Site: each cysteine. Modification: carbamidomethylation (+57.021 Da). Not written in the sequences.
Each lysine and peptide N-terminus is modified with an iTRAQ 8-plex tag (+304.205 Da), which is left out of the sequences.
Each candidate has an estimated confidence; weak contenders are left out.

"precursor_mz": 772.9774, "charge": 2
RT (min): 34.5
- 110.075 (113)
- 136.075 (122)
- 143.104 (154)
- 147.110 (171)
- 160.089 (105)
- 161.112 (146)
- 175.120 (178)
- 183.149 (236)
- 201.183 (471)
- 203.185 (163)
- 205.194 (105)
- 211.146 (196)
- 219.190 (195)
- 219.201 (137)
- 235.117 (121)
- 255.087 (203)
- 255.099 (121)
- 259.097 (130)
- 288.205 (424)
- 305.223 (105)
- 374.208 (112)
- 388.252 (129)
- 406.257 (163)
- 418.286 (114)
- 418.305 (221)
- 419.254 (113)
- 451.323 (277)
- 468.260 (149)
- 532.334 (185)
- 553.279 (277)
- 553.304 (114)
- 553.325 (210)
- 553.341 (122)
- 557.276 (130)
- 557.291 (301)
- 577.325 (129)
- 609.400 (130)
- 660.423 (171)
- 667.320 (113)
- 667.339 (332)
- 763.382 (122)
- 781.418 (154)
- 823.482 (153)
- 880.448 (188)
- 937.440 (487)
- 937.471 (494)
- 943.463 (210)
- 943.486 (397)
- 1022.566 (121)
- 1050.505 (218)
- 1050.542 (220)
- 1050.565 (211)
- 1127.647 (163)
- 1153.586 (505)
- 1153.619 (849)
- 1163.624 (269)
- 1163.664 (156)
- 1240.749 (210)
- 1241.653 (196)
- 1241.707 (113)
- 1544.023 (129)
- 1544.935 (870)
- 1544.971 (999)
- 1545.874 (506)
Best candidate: LLEYIGTK
Reliability: 90%
Modified residues: only the fixed ones | Chemical formula: C58[13C]14H121N15[15N]2O19 | Error: -2.1 ppm | Matched intensity: 7%
Interpreted peaks: 451.323 [y1] | 1127.647 [y7] | 418.305 [b1] | 660.423 [b3] | 823.482 [b4] | 136.075 [Imm-Y]

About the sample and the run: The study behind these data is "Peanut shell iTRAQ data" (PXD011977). The sample derives from Arachis hypogaea. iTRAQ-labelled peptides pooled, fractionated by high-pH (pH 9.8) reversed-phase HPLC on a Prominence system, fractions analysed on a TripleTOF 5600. Sample details: run type: fraction series; material: shell; extract: high-pH reversed-phase peptide fraction; itraq channels: mixed treatment conditions. The digest was prepared with trypsin. The experiment used TripleTOF 5600 as its mass spectrometer.